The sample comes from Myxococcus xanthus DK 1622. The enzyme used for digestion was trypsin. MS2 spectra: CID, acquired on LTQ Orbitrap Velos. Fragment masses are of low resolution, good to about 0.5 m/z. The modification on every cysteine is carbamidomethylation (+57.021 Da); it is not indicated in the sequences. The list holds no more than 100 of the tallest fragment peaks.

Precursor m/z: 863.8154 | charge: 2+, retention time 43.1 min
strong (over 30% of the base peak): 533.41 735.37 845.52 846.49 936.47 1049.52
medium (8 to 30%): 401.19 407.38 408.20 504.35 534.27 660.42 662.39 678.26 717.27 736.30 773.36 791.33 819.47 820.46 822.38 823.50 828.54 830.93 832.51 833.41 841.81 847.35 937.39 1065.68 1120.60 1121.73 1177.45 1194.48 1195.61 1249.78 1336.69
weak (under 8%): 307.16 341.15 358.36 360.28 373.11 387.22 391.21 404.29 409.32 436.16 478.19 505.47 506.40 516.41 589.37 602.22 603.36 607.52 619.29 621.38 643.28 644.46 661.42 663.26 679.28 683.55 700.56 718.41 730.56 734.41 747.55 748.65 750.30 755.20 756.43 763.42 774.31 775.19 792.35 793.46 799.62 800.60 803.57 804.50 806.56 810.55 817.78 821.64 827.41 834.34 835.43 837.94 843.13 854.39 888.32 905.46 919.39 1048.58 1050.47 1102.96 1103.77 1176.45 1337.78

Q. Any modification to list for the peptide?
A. No modifications to list.

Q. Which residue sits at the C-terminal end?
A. Lysine [K].

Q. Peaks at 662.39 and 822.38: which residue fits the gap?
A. It works out to 159.99, which fits cysteine (C) with carbamidomethylation (residue mass 160.03).

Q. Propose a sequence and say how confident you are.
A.
  CDDSEALNCEPECK (confidence 0.99)

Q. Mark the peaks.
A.
mz,ion
307.16,y2
436.16,y3
533.41,y4
662.39,y5
822.38,y6
936.47,y7
1049.52,y8
1120.60,y9
1336.69,y11
391.21,b3
478.19,b4
678.26,b6
791.33,b7
905.46,b8
1194.48,b10
919.39,y7-NH3
373.11,b3-H2O
773.36,b7-H2O
888.32,b8-NH3
1176.45,b10-H2O
1177.45,b10-NH3
534.27,y4 M+1
663.26,y5 M+1
679.28,b6 M+1
774.31,b7-H2O M+1
792.35,b7 M+1
823.50,y6 M+1
937.39,y7 M+1
1050.47,y8 M+1
1121.73,y9 M+1
1195.61,b10 M+1
1337.78,y11 M+1

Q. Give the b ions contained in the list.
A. b3, b4, b6, b7, b8 and b10.